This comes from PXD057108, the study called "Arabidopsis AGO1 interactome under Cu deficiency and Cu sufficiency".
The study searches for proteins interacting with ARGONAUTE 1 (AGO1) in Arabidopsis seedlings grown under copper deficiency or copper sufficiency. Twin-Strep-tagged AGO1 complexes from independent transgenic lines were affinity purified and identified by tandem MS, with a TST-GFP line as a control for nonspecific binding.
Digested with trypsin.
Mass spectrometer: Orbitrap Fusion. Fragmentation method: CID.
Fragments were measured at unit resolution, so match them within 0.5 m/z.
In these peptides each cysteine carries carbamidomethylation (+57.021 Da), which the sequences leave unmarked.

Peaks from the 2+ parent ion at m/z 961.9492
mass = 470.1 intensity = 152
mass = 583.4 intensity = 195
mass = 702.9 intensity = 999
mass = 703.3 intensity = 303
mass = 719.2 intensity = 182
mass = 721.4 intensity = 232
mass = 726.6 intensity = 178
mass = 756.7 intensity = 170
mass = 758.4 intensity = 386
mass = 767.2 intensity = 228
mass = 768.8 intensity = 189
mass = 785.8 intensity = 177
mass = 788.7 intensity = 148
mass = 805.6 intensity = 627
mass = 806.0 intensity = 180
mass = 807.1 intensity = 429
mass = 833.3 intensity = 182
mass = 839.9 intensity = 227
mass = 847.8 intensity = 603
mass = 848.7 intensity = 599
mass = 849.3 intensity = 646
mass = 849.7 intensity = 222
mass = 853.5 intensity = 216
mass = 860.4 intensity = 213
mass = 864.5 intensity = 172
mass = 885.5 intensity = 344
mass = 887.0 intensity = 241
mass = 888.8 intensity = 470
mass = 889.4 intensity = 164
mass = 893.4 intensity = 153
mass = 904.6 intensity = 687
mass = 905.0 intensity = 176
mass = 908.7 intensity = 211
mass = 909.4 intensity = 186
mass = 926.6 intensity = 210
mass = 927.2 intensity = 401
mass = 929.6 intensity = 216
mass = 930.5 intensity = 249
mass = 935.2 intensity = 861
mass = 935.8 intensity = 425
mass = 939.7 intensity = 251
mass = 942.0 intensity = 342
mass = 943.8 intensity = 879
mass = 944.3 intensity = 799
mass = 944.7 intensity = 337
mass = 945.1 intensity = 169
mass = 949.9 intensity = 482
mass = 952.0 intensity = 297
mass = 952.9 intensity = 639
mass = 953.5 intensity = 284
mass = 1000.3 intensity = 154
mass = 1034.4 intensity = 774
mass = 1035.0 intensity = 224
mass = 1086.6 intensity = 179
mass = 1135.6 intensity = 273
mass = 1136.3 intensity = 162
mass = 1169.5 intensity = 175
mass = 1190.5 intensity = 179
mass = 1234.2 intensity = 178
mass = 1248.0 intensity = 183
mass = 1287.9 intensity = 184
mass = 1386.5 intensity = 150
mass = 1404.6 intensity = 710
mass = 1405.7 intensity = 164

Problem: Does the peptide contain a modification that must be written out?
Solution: No reportable modification.

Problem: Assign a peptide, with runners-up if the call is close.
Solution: LLYEPATTPCGHTFCR
Match confidence: 99%
Could also be: -

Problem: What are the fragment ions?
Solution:
  583.4 y(4)
  702.9 y(12)++
  849.3 y(14)++
  889.4 b(8)
  952.9 parent-H2O++
  1034.4 y(8)
  1135.6 y(9)
  1386.5 y(12)-H2O
  1404.6 y(12)
  1405.7 y(12) iso1

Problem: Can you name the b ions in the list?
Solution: b8.

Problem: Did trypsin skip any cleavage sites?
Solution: No missed cleavages.

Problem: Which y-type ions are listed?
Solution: y4, y8, y9, y12 and y14.

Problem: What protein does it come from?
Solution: Zinc finger (C3HC4-type RING finger) family protein (IAP1, F4ICB5), residues 202 to 217; number of other genes with the same peptide: 3.